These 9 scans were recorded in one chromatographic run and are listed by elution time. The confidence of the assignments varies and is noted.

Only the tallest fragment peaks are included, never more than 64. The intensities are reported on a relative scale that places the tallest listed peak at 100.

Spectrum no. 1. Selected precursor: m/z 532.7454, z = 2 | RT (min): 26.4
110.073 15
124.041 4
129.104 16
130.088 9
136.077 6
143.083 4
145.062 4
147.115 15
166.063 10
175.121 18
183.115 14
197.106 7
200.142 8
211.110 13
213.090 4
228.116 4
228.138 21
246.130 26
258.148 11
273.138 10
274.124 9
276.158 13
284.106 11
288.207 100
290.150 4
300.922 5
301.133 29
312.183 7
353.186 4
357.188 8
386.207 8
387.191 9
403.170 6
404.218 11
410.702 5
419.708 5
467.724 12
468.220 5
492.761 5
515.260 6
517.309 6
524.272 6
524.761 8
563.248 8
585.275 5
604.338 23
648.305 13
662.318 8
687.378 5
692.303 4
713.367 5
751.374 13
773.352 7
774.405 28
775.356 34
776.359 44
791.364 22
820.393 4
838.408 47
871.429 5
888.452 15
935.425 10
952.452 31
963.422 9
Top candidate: no confident match

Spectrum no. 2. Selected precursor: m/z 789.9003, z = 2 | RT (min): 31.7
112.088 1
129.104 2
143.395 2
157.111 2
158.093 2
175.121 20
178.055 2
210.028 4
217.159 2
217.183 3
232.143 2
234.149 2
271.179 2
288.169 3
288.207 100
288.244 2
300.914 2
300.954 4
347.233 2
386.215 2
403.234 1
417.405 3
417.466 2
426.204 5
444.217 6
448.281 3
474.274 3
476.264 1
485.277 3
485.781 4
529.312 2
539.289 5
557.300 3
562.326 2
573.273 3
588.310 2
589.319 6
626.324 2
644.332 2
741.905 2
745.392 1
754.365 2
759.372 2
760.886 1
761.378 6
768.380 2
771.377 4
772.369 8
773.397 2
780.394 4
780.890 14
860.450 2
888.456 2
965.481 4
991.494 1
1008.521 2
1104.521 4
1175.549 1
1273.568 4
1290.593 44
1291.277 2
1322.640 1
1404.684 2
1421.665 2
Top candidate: RVMSNSNVSEADIR with an M+1 precursor
P(correct): 0.85
Other contenders: none of these, probability 0.15
Cleavages seen: 6 of 13
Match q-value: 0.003
Order not fixed by the main ion series: V2-V8, S9-E10
Interpreted peaks: {"112.088": "imm R-NH3", "157.111": "y1-H2O+", "158.093": "y1-NH3+", "175.121": "y1+", "271.179": "y2-NH3+", "288.207": "y2+", "386.215": "y3-NH3+", "403.234": "y3+", "474.274": "y4+", "771.377": "b7-H2O+", "780.394": "precursor-H2O++", "780.890": "precursor-NH3++", "860.450": "a8+", "888.456": "b8+", "1104.521": "b10+", "1175.549": "b11+", "1273.568": "b12-NH3+", "1290.593": "b12+", "1421.665": "y13+"}

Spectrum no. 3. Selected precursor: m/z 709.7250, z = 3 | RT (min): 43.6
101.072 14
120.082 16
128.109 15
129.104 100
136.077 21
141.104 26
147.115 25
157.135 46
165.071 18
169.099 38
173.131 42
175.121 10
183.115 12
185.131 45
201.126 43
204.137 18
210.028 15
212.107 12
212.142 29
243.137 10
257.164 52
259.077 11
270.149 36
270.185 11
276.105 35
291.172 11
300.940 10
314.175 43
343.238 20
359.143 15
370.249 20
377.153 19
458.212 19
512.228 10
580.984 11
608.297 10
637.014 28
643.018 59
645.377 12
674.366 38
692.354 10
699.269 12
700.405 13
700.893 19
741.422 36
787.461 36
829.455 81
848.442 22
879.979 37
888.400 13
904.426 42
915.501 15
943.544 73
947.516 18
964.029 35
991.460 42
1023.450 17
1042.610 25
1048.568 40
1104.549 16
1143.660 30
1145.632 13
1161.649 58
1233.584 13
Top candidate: VTPATPNTSIFEKPATEPVK
P(correct): 0.90
Cleavages seen: 8 of 19
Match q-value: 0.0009
Order not fixed by the main ion series: V1-T2, P6-I10, F11-K13, P14-E17, P18-V19
Interpreted peaks: {"120.082": "imm F", "129.104": "y1-H2O+", "147.115": "y1+", "173.131": "a2+", "183.115": "b2-H2O+", "201.126": "b2+", "270.149": "internal TPA", "270.185": "a3+", "314.175": "y6-NH3++", "343.238": "y3+", "643.018": "y18+++", "741.422": "y7+", "829.455": "y15++", "879.979": "y16++", "915.501": "y17++", "964.029": "y18++", "1145.632": "y10+"}

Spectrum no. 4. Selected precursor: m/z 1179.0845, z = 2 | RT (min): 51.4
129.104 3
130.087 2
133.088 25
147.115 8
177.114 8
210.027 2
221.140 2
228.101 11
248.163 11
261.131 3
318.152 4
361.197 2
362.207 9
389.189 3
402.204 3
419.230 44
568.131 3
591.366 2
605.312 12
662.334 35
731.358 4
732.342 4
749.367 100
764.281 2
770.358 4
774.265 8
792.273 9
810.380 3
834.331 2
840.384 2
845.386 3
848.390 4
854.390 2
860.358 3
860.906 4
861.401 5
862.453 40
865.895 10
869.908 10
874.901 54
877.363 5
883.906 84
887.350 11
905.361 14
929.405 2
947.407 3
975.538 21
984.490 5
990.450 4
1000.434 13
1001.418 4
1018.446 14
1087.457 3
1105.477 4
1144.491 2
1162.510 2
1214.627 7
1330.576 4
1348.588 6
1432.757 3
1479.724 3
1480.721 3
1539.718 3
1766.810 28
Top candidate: unassigned

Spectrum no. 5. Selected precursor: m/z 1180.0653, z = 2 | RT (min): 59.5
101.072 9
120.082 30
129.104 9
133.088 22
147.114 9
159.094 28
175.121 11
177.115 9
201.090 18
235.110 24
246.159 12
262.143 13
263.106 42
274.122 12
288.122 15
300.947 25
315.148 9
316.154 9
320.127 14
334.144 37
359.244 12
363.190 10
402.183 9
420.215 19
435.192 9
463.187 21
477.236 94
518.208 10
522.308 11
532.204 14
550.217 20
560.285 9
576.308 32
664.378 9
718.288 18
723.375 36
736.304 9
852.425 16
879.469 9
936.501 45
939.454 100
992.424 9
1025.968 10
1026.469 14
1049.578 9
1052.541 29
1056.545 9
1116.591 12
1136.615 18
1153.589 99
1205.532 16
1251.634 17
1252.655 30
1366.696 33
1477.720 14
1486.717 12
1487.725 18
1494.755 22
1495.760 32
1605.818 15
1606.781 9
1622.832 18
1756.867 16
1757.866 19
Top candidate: DFAESWQQNVTISEFVGGTDK with an M+1 precursor
P(correct): 0.99
Cleavages seen: 19 of 20
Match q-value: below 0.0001
Order not fixed by the main ion series: D1-F2
Interpreted peaks: {"101.072": "imm Q", "120.082": "imm F", "129.104": "y1-H2O+", "147.114": "y1+", "159.094": "imm W", "201.090": "internal AE", "235.110": "a2+", "262.143": "y2+", "263.106": "b2+", "274.122": "internal SW", "288.122": "internal AES", "315.148": "internal WQ", "334.144": "b3+", "363.190": "y3+", "402.183": "internal SWQ", "420.215": "y4+", "435.192": "a4+", "463.187": "b4+", "477.236": "y5+", "532.204": "b5-H2O+", "550.217": "b5+", "576.308": "y6+", "718.288": "b6-H2O+", "723.375": "y7+", "736.304": "b6+", "852.425": "y8+", "939.454": "y9+", "992.424": "b8+", "1052.541": "y10+", "1153.589": "y11+", "1205.532": "b10+", "1252.655": "y12+", "1366.696": "y13+", "1477.720": "y14-NH3+", "1494.755": "y14+", "1495.760": "y14+ 13C", "1622.832": "y15+"}

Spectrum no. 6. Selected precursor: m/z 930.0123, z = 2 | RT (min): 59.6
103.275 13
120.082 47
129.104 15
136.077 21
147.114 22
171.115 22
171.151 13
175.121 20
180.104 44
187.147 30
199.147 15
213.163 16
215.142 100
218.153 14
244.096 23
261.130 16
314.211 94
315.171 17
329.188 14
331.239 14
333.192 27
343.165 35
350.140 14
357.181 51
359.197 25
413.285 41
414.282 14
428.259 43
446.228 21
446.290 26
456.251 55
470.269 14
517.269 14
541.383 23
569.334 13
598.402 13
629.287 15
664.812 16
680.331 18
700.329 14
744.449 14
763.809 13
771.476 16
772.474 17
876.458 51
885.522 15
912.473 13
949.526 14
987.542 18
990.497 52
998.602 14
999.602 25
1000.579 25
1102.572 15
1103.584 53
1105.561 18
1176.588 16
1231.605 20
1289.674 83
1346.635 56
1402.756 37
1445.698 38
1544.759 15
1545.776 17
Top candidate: LGADVIWLNPVYASPDK with an M+1 precursor
P(correct): 0.90
Cleavages seen: 12 of 16
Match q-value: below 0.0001
Order not fixed by the main ion series: L1-G2, A3-D4, P10-V11, P15-D16
Interpreted peaks: {"129.104": "y1-H2O+", "136.077": "imm Y", "147.114": "y1+", "171.115": "b2+", "244.096": "internal GAD", "329.188": "a4+", "343.165": "internal GADV", "357.181": "b4+", "359.197": "y3+", "428.259": "a5+", "446.228": "y4+", "456.251": "b5+", "517.269": "y5+", "569.334": "b6+", "680.331": "y6+", "876.458": "y8+", "990.497": "y9+", "1103.584": "y10+", "1289.674": "y11+", "1402.756": "y12+"}

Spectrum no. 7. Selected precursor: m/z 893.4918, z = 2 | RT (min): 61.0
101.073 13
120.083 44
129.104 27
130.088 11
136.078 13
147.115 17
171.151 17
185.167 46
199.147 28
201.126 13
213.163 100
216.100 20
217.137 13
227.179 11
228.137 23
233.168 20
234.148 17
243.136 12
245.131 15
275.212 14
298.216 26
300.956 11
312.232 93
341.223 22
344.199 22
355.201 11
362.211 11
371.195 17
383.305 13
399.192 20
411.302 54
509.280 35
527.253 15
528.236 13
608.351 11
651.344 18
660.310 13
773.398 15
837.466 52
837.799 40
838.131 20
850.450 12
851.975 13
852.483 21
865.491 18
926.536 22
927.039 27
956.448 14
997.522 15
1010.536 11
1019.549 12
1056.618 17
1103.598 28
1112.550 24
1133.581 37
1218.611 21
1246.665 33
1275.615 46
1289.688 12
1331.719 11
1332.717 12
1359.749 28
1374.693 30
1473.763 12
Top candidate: IVVVVYDFNQVFQSK with an M+1 precursor
P(correct): 0.99
Cleavages seen: 12 of 14
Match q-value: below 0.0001
Order not fixed by the main ion series: I1-V2, N9-Q10
Interpreted peaks: {"101.073": "imm Q", "120.083": "imm F", "129.104": "y1-H2O+", "130.088": "y1-NH3+", "136.078": "imm Y", "147.115": "y1+", "171.151": "internal VV-CO", "185.167": "a2+", "199.147": "internal VV", "213.163": "b2+", "216.100": "internal QS", "228.137": "internal QV", "234.148": "y2+", "298.216": "internal VVV", "312.232": "b3+", "344.199": "y3-H2O+", "362.211": "y3+", "383.305": "a4+", "411.302": "b4+", "509.280": "y4+", "608.351": "y5+", "850.450": "y7+", "997.522": "y8+", "1112.550": "y9+", "1275.615": "y10+", "1374.693": "y11+", "1473.763": "y12+"}

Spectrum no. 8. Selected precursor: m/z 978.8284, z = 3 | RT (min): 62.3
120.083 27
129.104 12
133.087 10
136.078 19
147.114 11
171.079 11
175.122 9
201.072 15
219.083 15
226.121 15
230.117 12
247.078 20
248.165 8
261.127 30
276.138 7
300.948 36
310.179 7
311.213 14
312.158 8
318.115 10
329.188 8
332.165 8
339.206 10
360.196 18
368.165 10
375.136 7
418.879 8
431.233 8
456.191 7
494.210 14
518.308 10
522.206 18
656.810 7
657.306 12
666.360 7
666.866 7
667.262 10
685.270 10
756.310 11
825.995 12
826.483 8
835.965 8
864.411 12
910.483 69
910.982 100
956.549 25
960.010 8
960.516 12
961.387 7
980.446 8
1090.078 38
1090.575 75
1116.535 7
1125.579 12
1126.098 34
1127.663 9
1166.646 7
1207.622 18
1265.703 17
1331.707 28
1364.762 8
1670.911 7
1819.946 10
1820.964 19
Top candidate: N[Deamidated]MAGFYAPYVPGWDTHGLPIEQQLTK
P(correct): 0.90
Cleavages seen: 12 of 25
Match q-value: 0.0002
Order not fixed by the main ion series: N1-M2, P8-Y9, P11-D14, T15-L18, P19-L24
Interpreted peaks: {"120.083": "imm F", "129.104": "y1-H2O+", "136.078": "imm Y", "147.114": "y1+", "219.083": "a2+", "247.078": "b2+", "248.165": "y2+", "276.138": "internal AGF", "318.115": "b3+", "332.165": "internal YAP", "360.196": "internal PYV", "368.165": "internal GFY", "375.136": "b4+", "431.233": "internal APYV", "456.191": "internal PGWD", "494.210": "a5+", "522.206": "b5+", "667.262": "b6-H2O+", "685.270": "b6+", "756.310": "b7+", "910.483": "y16++", "910.982": "y16++ 13C", "956.549": "y8+", "960.010": "y17++", "960.516": "y17++ 13C", "1090.078": "y19++", "1090.575": "y19++ 13C", "1125.579": "y20++", "1364.762": "y12+", "1819.946": "y16+", "1820.964": "y16+ 13C"}

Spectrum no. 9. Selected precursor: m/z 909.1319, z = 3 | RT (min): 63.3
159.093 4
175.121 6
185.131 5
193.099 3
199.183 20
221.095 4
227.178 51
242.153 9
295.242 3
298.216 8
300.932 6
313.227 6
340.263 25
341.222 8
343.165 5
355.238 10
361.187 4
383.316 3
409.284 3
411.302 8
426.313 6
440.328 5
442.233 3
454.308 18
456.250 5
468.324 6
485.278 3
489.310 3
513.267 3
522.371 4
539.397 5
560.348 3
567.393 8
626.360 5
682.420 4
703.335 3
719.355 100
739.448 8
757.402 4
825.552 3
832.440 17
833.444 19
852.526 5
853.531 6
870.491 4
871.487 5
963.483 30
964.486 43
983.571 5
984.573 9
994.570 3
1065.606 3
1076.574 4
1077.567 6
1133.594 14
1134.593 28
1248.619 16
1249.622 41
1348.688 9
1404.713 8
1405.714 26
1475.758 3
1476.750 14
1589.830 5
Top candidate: GYAWLDTGTHDSLLEASSFIATIQK with an M+1 precursor
P(correct): 0.50
Other contenders: none of these, probability 0.50
Interpreted peaks: {"159.093": "imm W", "193.099": "a2+", "221.095": "b2+", "489.310": "y4+", "560.348": "y5+", "994.570": "y9+", "1065.606": "y10+"}

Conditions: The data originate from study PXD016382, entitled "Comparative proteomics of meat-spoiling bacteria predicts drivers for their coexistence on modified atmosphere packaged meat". Recorded for this sample: material: bacterial cells; medium: meat simulation medium; time: exponential growth phase. For digestion, trypsin was used. Note that the data were acquired on Q Exactive HF-X with HCD fragmentation.